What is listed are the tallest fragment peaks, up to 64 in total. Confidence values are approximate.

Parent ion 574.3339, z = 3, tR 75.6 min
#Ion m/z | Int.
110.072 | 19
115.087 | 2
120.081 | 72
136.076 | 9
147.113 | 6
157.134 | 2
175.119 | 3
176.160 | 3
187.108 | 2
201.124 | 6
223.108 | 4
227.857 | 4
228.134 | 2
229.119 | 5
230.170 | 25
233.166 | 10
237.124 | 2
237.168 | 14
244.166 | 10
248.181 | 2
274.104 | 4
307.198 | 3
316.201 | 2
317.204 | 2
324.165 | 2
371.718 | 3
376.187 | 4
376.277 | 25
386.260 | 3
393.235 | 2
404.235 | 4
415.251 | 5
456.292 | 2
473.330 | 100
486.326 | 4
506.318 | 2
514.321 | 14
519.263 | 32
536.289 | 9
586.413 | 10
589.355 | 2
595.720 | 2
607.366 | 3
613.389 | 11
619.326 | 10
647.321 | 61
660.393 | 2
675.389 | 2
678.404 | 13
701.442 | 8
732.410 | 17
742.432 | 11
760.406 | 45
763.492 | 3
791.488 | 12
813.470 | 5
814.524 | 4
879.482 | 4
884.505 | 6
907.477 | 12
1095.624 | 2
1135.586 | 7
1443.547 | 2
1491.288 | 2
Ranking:
1. (+229.16)-SSDQLFIDLPK(+229.16) [0.99]
Modified residues: a TMT 6/10/11-plex tag on the N-terminus and a TMT 6/10/11-plex tag on K11
Formula: C73[13C]8H131N15[15N]2O23
Calculated mass: 1719.9813 Da
Precursor error: -0.8 ppm
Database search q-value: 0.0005
Source protein: Methionine--tRNA ligase, cytoplasmic (MetRS, A1ZBE9)
Position in protein: 438-448
Taxon: Drosophila melanogaster
Precursor neutral mass: 1719.980 Da
Order not shown by the fragments: none
Marked peaks: [(376.277, "y1"), (473.330, "y2"), (237.168, "y2²⁺"), (586.413, "y3"), (701.442, "y4"), (814.524, "y5"), (317.204, "b1"), (404.235, "b2"), (519.263, "b3"), (647.321, "b4"), (760.406, "b5"), (907.477, "b6"), (1135.586, "b8"), (619.326, "a4"), (732.410, "a5"), (879.482, "a6"), (201.124, "internal-ID-CO"), (229.119, "internal-ID"), (376.187, "internal-FID"), (120.081, "imm F"), (230.170, "intact tag")]

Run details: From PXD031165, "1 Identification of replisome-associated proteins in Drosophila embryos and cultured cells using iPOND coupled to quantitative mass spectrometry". Species: Drosophila melanogaster. Conditions of this sample: extract: iPOND streptavidin pull-down of EdU-labelled nascent chromatin; multiplexed conditions: EdU pulse and thymidine chase replicates. The digesting enzyme was trypsin. Fragmentation type: HCD.